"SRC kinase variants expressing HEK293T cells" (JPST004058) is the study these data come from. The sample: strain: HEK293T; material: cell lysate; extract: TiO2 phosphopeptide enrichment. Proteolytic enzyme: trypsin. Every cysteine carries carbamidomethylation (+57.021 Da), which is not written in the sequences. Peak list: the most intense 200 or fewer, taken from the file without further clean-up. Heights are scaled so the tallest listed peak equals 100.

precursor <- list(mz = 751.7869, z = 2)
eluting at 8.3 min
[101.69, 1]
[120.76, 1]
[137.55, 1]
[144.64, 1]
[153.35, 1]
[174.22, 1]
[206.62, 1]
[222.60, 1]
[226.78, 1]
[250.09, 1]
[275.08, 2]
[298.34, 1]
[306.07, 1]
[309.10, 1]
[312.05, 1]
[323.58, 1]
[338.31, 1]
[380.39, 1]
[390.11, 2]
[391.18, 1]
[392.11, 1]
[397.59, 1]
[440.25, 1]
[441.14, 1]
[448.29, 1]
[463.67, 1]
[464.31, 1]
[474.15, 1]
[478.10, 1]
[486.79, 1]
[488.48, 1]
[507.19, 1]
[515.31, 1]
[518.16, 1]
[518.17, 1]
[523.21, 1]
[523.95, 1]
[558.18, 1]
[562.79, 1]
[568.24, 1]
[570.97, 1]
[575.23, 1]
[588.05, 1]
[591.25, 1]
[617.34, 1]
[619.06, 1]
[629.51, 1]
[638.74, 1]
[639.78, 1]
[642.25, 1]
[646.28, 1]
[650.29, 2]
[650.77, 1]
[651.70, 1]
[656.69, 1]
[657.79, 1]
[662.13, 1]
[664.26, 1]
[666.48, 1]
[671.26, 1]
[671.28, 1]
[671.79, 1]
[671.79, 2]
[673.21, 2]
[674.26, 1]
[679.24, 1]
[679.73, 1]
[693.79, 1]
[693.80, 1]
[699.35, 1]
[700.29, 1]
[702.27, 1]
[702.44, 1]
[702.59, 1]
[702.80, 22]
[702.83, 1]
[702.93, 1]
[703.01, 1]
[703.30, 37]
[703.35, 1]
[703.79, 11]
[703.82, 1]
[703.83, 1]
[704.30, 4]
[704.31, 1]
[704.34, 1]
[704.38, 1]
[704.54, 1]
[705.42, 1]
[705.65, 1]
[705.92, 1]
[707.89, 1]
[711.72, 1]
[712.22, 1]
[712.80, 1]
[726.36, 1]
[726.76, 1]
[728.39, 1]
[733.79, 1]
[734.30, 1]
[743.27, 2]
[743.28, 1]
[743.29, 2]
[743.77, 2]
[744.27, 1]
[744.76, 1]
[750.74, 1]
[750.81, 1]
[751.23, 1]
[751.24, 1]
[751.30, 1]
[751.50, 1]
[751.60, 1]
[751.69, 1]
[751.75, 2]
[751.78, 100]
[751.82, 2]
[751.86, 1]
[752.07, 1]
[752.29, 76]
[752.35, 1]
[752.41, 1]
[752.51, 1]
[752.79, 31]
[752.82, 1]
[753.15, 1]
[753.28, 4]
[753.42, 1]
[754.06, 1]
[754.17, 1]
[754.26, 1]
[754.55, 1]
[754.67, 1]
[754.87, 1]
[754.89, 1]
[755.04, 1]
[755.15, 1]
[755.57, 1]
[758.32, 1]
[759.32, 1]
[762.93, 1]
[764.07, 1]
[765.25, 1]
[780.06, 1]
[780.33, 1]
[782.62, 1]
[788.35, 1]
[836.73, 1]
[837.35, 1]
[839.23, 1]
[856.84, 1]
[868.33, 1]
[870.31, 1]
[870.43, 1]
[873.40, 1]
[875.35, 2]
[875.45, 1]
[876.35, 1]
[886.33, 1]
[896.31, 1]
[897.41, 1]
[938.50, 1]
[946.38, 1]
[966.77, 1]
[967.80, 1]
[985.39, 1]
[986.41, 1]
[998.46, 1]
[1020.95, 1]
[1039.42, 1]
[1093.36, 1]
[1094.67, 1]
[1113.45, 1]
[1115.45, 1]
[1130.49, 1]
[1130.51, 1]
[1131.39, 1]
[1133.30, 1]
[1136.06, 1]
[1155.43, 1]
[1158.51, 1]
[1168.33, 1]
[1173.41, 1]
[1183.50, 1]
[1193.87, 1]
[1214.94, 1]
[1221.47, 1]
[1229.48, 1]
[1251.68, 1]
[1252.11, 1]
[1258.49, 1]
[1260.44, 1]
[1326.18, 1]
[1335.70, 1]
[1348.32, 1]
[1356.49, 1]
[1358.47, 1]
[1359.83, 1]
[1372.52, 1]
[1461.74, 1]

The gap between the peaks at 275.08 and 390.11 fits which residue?
Peak-to-peak difference 115.03; matches aspartate (D), residue mass 115.03.

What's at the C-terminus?
Lysine, written K.

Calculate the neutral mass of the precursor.
A neutral mass of 1501.559 Da follows from (m/z − 1.00728) × 2.

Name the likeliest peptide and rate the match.
NCDQVGRDS(ph)EDK
Est. probability: 99%

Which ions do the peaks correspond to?
- 391.18: y3+
- 558.18: y4+
- 673.21: y5+
- 886.33: y7+
- 985.39: y8+
- 1113.45: y9+
- 275.08: b2+
- 390.11: b3+
- 518.17: b4+
- 674.26: b6+
- 575.23: y5-H3PO4+
- 788.35: y7-H3PO4+
- 868.33: y7-H2O+
- 1130.51: y10-H3PO4+
- 1258.49: b11-H3PO4+
- 702.80: precursor-H3PO4++
- 743.27: precursor-NH3++
- 751.78: precursor++
- 743.77: precursor-NH3++ isotope
- 744.27: precursor-NH3++ 2nd isotope